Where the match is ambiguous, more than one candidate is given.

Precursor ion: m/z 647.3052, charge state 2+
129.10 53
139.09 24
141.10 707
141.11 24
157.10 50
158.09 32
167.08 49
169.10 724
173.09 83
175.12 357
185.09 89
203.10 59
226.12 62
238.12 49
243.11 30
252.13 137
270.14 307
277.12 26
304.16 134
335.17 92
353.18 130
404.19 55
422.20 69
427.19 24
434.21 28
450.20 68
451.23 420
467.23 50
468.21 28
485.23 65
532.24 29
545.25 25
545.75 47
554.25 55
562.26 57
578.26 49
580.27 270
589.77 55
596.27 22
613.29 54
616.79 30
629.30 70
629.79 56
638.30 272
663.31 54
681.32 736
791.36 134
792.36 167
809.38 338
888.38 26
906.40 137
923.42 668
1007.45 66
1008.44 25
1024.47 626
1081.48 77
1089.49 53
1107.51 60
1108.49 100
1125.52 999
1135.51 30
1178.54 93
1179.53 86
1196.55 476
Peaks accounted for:
175.12,y1 +R
304.16,y2 +E
451.23,y3 +F
580.27,y4 +E
681.32,y5 +T
809.38,y6 +Q
923.42,y7 +N
1024.47,y8 +T
1125.52,y9 +T
1196.55,y10 +A
169.10,b2 +PA
270.14,b3 +T
485.23,b5 +TN
613.29,b6 +Q
158.09,y1-NH3
434.21,y3-NH3
562.26,y4-H2O
663.31,y5-H2O
791.36,y6-H2O
792.36,y6-NH3
906.40,y7-NH3
1007.45,y8-NH3
1107.51,y9-H2O
1108.49,y9-NH3
554.25,y9-H2O^2+
1178.54,y10-H2O
1179.53,y10-NH3
589.77,y10-H2O^2+
252.13,b3-H2O
353.18,b4-H2O
467.23,b5-H2O
468.21,b5-NH3
141.10,a2
638.30,precursor-H2O^2+
173.09,internal AT
185.09,internal TT-H2O
203.10,internal TT
243.11,internal NQ
277.12,internal EF
Peptide call: PATTNQTEFER, very strong
PTMs: none
Precursor mass error: -3.0 ppm
Explained intensity: 88%
Bond coverage: 10 of 10
Protein: Cyclin-dependent kinase 9 (CDK9, P50750)
Position in protein: 360-370

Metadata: Species sampled: Homo sapiens. The method of fragmentation was HCD.